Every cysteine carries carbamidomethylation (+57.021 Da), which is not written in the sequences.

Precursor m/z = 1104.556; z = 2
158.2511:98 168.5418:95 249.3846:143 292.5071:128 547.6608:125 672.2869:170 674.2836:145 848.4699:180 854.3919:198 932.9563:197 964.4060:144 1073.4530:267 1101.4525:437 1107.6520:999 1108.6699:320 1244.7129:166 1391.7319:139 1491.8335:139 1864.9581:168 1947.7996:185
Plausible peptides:
1) HENCYFLHPPMPALLQLK	0.60
Peak labels:
1107.6520 → y10
1244.7129 → y11
964.4060 → b7
1101.4525 → b8
854.3919 → b14^2+
1073.4530 → a8

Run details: The sample comes from Homo sapiens. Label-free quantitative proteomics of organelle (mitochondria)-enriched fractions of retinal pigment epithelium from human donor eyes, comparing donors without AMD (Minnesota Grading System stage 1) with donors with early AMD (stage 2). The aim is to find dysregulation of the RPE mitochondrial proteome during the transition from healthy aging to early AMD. Conditions of this sample: material: retinal pigment epithelium, organelle-enriched fraction; clinical group: no AMD (Minnesota Grading System stage 1). Peptides were produced with trypsin as the protease. For these measurements the instrument was Orbitrap Fusion Lumos.